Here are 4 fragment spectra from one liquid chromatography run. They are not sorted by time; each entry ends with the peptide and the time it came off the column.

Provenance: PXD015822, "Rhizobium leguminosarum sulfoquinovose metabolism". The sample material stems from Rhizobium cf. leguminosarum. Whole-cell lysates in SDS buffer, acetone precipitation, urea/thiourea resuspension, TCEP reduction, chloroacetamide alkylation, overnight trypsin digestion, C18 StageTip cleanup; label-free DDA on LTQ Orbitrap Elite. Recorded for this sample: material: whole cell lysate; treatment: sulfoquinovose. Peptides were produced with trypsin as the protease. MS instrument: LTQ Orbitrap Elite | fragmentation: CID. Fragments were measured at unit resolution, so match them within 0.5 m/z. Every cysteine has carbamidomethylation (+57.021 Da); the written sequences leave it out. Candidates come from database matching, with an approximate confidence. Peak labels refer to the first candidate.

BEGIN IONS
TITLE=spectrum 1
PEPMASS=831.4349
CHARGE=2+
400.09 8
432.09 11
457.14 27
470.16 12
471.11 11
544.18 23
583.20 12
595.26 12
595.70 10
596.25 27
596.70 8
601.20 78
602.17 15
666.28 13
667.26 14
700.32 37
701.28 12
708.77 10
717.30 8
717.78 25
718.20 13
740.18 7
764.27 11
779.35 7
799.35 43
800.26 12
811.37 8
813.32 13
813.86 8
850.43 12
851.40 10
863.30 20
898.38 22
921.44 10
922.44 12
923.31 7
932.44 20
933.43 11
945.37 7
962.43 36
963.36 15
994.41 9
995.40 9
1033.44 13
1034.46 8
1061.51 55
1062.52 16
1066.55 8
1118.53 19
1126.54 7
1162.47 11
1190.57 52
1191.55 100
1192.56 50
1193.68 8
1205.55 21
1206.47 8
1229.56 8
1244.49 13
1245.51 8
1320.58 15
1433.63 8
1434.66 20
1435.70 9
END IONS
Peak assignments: 457.14 = y5, 544.18 = y6, 601.20 = y7, 700.32 = y8, 799.35 = y9, 898.38 = y10, 1126.54 = y12, 764.27 = b6, 863.30 = b7, 962.43 = b8, 1061.51 = b9, 1118.53 = b10, 1205.55 = b11, 583.20 = y7-18, 945.37 = b8-17, 1244.49 = b12-18, 1033.44 = a9, 602.17 = y7 M+1, 701.28 = y8 M+1, 800.26 = y9 M+1, 963.36 = b8 M+1, 1062.52 = b9 M+1, 1206.47 = b11 M+1
Proposed peptides:
1) MLQYDLVVVGSGPAGR (near certain, 99%)
Recorded at 75.2 min

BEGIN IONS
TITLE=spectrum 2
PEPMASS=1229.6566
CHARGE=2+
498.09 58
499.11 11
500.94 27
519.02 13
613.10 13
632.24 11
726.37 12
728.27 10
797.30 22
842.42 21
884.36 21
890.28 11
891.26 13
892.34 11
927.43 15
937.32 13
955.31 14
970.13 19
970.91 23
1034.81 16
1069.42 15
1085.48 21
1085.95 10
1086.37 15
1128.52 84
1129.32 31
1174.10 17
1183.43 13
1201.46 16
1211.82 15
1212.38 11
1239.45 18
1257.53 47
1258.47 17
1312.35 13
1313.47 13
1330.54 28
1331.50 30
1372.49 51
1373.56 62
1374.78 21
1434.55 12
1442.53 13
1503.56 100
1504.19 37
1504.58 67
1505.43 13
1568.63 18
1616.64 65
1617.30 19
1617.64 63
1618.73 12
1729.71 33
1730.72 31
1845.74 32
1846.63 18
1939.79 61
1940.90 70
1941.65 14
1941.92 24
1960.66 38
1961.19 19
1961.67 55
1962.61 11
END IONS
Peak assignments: 498.09 = y4, 613.10 = y5, 726.37 = y6, 797.30 = y7, 884.36 = y8, 1128.52 = y10, 1257.53 = y11, 1372.49 = y12, 1503.56 = y13, 1616.64 = y14, 1729.71 = y15, 1939.79 = y17, 519.02 = b6, 842.42 = b9, 955.31 = b10, 1201.46 = b12, 1330.54 = b13, 1845.74 = b18, 1960.66 = b19, 1239.45 = y11-18, 937.32 = b10-18, 1183.43 = b12-18, 927.43 = a10, 499.11 = y4 M+1, 1129.32 = y10 M+1, 1258.47 = y11 M+1, 1730.72 = y15 M+1, 1846.63 = b18 M+1, 1940.90 = y17 M+1
Proposed peptides:
1) AFATGAPILLMDEPFSALDPLIR (near certain, 99%)
Recorded at 118.8 min

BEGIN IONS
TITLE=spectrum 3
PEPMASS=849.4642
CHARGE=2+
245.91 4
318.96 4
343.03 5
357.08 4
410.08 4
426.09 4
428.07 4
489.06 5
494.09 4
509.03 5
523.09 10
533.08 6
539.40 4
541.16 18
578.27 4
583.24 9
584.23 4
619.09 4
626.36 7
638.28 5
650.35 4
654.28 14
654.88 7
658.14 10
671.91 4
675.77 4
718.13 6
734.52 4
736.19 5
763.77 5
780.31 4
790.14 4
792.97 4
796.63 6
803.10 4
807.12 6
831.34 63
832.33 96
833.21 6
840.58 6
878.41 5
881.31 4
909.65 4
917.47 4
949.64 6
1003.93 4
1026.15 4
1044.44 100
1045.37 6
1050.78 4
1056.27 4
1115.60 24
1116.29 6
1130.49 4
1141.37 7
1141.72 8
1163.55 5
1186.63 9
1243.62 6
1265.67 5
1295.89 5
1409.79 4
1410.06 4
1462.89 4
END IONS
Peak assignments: 1044.44 = y10, 523.09 = y10(2+), 1115.60 = y11, 1186.63 = y12, 1243.62 = y13, 792.97 = y16(2+), 583.24 = b6, 654.28 = b7, 1409.79 = b14, 1462.89 = b15-18, 626.36 = a7, 840.58 = prec-18(2+), 584.23 = b6 M+1, 1045.37 = y10 M+1
Proposed peptides:
1) IIDLGAAPGSWSQIAAK (near certain, 99%)
Recorded at 80.3 min

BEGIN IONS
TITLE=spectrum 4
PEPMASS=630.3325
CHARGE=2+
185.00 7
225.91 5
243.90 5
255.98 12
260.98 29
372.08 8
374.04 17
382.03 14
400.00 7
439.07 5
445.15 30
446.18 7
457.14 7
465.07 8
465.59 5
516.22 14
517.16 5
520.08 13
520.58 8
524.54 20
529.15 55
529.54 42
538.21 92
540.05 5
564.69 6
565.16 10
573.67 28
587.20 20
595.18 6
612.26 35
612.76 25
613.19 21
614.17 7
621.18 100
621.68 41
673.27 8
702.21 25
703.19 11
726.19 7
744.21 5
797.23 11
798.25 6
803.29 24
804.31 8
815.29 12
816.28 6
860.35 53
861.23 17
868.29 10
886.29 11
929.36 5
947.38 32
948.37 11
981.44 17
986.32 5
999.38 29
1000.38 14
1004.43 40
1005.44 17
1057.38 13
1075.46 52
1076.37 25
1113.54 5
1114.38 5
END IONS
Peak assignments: 260.98 = y2, 374.04 = y3, 445.15 = y4, 516.22 = y5, 587.20 = y6, 702.21 = y7, 803.29 = y8, 860.35 = y9, 947.38 = y10, 1004.43 = y11, 1075.46 = y12, 538.21 = y12(2+), 573.67 = y13(2+), 185.00 = b2, 255.98 = b3, 400.00 = b5, 457.14 = b6, 673.27 = b8, 744.21 = b9, 815.29 = b10, 886.29 = b11, 999.38 = b12, 1113.54 = b13, 929.36 = y10-18, 465.07 = y10-18(2+), 986.32 = y11-18, 1057.38 = y12-18, 529.15 = y12-18(2+), 564.69 = y13-18(2+), 382.03 = b5-18, 439.07 = b6-18, 540.05 = b7-18, 726.19 = b9-18, 797.23 = b10-18, 868.29 = b11-18, 981.44 = b12-18, 372.08 = a5, 621.18 = prec-18(2+), 446.18 = y4 M+1, 517.16 = y5 M+1, 703.19 = y7 M+1, 804.31 = y8 M+1, 816.28 = b10 M+1, 861.23 = y9 M+1, 948.37 = y10 M+1, 1000.38 = b12 M+1, 1005.44 = y11 M+1, 1076.37 = y12 M+1
Proposed peptides:
1) IAAGSGTDAAAINK (near certain, 99%)
Recorded at 23.8 min